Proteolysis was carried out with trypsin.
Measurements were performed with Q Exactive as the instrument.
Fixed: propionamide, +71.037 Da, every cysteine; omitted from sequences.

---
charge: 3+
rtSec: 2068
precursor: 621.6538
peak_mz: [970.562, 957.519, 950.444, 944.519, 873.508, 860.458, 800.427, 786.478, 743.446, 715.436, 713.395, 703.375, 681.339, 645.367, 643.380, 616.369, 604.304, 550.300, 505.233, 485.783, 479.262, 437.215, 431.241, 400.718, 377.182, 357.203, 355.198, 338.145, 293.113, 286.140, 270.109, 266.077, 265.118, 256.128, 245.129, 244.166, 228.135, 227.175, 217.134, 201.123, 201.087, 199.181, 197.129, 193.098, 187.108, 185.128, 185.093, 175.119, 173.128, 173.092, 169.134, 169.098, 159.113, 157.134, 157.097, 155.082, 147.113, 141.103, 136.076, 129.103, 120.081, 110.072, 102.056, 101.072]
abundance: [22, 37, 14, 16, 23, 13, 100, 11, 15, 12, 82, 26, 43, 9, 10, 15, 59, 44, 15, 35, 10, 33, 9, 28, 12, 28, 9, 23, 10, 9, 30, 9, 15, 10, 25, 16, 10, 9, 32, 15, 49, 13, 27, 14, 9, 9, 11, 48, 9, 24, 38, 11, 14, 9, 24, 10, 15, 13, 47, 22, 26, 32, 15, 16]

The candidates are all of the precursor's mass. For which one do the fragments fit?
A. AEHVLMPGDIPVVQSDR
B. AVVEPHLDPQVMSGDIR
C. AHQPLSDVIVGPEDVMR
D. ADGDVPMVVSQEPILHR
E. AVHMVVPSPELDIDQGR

A; AEHVLMPGDIPVVQSDR.

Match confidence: secure, 99%
Peak identities: imm. Q (101.072) | imm. E (102.056) | imm. H (110.072) | a2 (173.092) | y1 (175.119) | b2 (201.087) | internal-PGD (270.109) | internal-GDI (286.140) | b3 (338.145) | y3 (377.182) | y7²⁺ (400.718) | b4 (437.215) | internal-EHVL (479.262) | y4 (505.233) | b5 (550.300) | y5 (604.304) | b6 (681.339) | y6 (703.375) | y7 (800.427) | b9 (950.444)